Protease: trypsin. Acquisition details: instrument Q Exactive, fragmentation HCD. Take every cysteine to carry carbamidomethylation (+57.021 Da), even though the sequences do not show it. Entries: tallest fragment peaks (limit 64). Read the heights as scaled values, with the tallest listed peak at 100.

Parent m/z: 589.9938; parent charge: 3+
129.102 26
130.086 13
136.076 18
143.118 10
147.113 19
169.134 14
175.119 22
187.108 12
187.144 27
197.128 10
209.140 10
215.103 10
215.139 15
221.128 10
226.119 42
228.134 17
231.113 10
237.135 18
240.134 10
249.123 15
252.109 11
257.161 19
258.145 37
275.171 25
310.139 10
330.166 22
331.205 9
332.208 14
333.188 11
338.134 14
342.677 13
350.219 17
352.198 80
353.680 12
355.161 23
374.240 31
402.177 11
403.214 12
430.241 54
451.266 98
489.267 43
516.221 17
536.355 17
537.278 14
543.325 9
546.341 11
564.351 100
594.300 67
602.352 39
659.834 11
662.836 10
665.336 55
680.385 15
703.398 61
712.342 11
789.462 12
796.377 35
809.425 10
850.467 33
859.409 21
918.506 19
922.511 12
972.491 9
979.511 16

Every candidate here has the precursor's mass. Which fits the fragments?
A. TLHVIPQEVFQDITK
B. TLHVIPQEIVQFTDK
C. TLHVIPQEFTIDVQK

Option C.

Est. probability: 0.99
Fragment annotation: y1-H2O (129.10) | y1-NH3 (130.09) | y1 (147.11) | int. DV-CO (187.11) | a2 (187.14) | b2-H2O (197.13) | int. HV-CO (209.14) | int. DV (215.10) | b2 (215.14) | int. FT-CO (221.13) | int. PQ (226.12) | int. VQ (228.13) | int. FT-H2O (231.11) | int. HV (237.14) | int. FT (249.12) | y2-H2O (257.16) | y2-NH3 (258.15) | y2 (275.17) | int. TID (330.17) | b6 2+ (331.21) | int. LHV (350.22) | b3 (352.20) | int. PQE (355.16) | y3 (374.24) | b4 (451.27) | y4 (489.27) | a5 (536.36) | b5-H2O (546.34) | b5 (564.35) | y10-NH3 2+ (594.30) | y5 (602.35) | y6 (703.40) | b7 (789.46) | y7 (850.47) | b8 (918.51) | y8 (979.51)
Likely co-fragmented peptide: TYHNPVFIMAGGFGTR, charge 3, m/z 589.96; its peaks: y1 (175.12) | y3 (333.19) | b3 (402.18) | b4 (516.22) | y5 (537.28) | y7 (665.34) | b6 (712.34) | y8 (796.38) | b7 (859.41) | b8 (972.49)